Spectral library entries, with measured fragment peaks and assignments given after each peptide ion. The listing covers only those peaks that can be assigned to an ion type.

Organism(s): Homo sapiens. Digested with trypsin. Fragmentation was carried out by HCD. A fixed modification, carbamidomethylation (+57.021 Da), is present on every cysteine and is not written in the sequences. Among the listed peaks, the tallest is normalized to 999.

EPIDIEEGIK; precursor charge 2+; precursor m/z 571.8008
84.045	69	immonium E-H2O
84.082	104	immonium K-NH3
86.097	999	immonium L/I
102.056	50	a1
129.103	133	y1-H2O
130.087	79	y1-NH3
147.113	156	y1
199.109	36	a2
201.124	94	int ID-CO
209.093	237	b2-H2O
229.119	116	int ID
316.115	39	int EEG
317.219	101	y3
437.204	190	b4-H2O
446.262	97	y4
507.278	42	y9²⁺
557.294	52	y5-H2O
575.305	192	y5
688.391	129	y6
785.402	32	y7-H2O
803.416	292	y7
916.501	89	y8
Posterior probability: 99%

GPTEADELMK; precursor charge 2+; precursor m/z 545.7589
84.045	346	immonium E-H2O
84.082	369	immonium K-NH3
86.097	999	immonium L/I
102.056	212	immonium E
127.087	686	a2
129.103	632	y1-H2O
130.087	252	y1-NH3
147.113	509	y1
155.082	511	b2
228.135	111	a3
238.119	100	b3-H2O
256.130	125	b3
278.154	176	y2
635.311	107	y5
706.346	315	y6
835.387	216	y7
936.436	208	y8
Posterior probability: 99%

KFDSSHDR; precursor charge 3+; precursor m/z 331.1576
84.082	999	immonium K-NH3
88.040	52	immonium D
110.072	101	immonium H
112.087	50	immonium R-NH3
120.081	286	immonium F
175.119	291	y1
214.104	55	y3²⁺
290.146	79	y2
301.138	65	y5²⁺
325.484	58	p-NH3³⁺
358.652	48	y6²⁺
427.205	51	y3
432.184	50	y7²⁺
601.270	89	y5
716.300	47	y6
Posterior probability: 99%

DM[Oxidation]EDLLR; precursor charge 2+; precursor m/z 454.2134
84.045	130	immonium E-H2O
86.097	999	immonium L/I
88.040	83	a1
102.056	103	immonium E
175.120	275	y1
199.072	106	b2-CH4SO
263.070	63	b2
288.204	68	y2
401.288	125	y3
422.216	161	p-CH4SO²⁺
516.316	135	y4
627.350	50	y5-H2O
645.359	179	y5
Posterior probability: 99%

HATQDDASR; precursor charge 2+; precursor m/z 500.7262
110.072	999	immonium H
112.088	78	immonium R-NH3
158.093	54	y1-NH3
175.120	217	y1
181.109	366	a2
187.072	57	int DA
209.104	782	b2
333.189	169	y3
448.220	113	y4
491.721	183	p-H2O²⁺
774.340	66	y7-H2O
792.349	361	y7
845.379	45	y8-H2O
863.387	245	y8
Posterior probability: 99%